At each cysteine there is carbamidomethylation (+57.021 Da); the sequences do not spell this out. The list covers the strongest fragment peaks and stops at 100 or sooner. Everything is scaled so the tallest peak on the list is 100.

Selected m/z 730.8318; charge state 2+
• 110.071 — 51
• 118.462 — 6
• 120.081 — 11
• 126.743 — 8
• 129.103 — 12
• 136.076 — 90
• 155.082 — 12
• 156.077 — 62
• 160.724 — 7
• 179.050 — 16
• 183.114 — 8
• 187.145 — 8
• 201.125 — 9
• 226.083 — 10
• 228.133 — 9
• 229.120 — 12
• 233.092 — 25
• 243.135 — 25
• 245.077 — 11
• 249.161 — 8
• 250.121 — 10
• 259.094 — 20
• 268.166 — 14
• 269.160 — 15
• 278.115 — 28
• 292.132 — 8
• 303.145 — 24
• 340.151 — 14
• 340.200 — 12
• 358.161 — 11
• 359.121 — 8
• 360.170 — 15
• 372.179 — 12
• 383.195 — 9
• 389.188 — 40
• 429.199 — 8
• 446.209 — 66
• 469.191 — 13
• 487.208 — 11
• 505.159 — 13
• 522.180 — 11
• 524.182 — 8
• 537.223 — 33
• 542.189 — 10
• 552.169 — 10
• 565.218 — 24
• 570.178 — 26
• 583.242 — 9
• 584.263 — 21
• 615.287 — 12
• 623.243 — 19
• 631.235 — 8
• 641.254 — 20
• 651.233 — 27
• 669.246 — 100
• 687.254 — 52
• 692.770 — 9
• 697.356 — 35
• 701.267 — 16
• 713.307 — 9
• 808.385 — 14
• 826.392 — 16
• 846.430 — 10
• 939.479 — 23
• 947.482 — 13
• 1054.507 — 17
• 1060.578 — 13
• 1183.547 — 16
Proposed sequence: YNEDLELEDAIH (confident, 99%)
Calculated mass: 1459.6467 Da; Matched intensity: 37%; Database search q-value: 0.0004; Specificity: one end was not made by the enzyme
Fragment ions: 110.071 -> imm H, 136.076 -> imm Y, 156.077 -> y1, 250.121 -> a2, 269.160 -> y2, 278.115 -> b2, 340.151 -> internal EDL-H2O, 340.200 -> y3, 358.161 -> internal EDL, 359.121 -> internal NED, 372.179 -> internal ELE, 429.199 -> internal LEDA, 505.159 -> b4-NH3, 522.180 -> b4, 584.263 -> y5, 697.356 -> y6, 808.385 -> y7-H2O, 826.392 -> y7, 939.479 -> y8, 1054.507 -> y9, 1183.547 -> y10

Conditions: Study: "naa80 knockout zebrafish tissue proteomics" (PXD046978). The sample under study is from Danio rerio. Tissue lysis in NP-40 buffer, reduction/alkylation, protein aggregation capture on magnetic beads, trypsin/LysC digestion, C18 desalting; nanoLC 50 cm C18, 195 min gradient, Orbitrap Exploris 480 DDA Top15 HCD. Experimental condition: material: gut; genotype: wild type. Enzyme used for proteolysis: trypsin. The instrument was Orbitrap Exploris 480, and the fragmentation method was HCD.